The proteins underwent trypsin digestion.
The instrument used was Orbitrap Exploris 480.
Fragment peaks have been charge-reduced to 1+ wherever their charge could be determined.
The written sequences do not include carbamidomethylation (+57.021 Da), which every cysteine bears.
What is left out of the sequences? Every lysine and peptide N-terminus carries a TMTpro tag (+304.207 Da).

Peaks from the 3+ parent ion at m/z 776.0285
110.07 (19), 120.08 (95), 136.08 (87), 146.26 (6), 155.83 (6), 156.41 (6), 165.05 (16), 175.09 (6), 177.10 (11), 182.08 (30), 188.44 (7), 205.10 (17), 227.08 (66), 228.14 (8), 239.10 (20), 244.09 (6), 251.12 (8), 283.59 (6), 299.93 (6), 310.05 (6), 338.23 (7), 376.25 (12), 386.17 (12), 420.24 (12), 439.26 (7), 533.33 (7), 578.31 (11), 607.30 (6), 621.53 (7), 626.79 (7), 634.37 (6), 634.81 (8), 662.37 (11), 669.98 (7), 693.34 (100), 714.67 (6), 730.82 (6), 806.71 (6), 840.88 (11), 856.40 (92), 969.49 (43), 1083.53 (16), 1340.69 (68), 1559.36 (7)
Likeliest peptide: ASDDYLNQGAGDQGLMFGY
Probability: 99%
Also possible: none found
PTMs: only the fixed ones
Elemental formula: C95[13C]7H149N23[15N]2O35S
Mass error: +4.0 ppm
Intensity explained: 62%
Backbone bonds with an ion: 9 of 18
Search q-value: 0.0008
Order not shown by the fragments: S2-D3, Q8-M16
Ion assignments: 120.08 immonium F, 136.08 immonium Y, 177.10 int(FG-CO), 182.08 y1, 205.10 int(FG), 228.14 int(LN), 239.10 y2, 244.09 int(DQ), 376.25 b1, 386.17 y3, 578.31 b3, 693.34 b4, 856.40 b5, 969.49 b6, 1083.53 b7